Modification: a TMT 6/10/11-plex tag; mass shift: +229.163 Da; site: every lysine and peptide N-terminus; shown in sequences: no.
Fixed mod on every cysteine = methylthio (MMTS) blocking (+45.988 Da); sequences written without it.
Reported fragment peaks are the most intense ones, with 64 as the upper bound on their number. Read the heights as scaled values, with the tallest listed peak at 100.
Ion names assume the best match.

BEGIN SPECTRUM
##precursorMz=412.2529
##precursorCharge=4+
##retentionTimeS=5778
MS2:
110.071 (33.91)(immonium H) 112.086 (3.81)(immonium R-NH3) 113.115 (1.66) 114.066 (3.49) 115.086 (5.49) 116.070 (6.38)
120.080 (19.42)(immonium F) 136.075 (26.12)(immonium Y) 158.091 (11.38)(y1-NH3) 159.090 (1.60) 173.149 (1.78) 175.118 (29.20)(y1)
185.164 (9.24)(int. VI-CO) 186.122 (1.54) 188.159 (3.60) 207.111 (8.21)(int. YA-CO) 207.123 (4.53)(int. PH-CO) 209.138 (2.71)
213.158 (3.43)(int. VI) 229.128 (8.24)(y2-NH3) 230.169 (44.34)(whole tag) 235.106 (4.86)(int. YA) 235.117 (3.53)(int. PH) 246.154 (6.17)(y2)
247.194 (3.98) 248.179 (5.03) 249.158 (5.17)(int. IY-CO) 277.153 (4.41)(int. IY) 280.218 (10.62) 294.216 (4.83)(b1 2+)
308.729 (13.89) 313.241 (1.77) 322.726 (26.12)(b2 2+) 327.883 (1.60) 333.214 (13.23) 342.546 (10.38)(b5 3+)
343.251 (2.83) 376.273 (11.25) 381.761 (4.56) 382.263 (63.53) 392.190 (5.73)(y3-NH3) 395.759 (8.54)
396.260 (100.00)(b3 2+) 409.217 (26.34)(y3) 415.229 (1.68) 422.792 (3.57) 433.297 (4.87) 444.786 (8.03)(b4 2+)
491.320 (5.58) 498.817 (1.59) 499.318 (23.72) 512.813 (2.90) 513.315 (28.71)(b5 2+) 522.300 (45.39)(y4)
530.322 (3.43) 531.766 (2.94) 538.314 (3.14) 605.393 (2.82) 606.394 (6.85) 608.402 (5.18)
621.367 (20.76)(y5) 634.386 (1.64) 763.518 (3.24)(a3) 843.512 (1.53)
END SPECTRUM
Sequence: KGFPHVIYAR - confident, 99%
Elemental formula: C73[13C]8H126N18[15N]2O16 | Mass error: -2.7 ppm | Matched intensity: 68% | Bonds covered: 9 of 9 | Precursor neutral mass: 1644.982 Da | Order not shown by the fragments: none

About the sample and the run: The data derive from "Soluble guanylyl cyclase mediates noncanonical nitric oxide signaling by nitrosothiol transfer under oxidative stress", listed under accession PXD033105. The study's record names Mus musculus and Rattus norvegicus. The study asks how soluble guanylyl cyclase (GC1) alpha subunit transfers nitrosothiols to other proteins (transnitrosation) under oxidative stress, including to oxidized thioredoxin 1 and RhoA. Cysteine S-nitrosation targets were identified by TMT-labelled quantitative proteomics with biotin-switch enrichment of modified peptides. Digested with trypsin. Instrument = Q Exactive HF.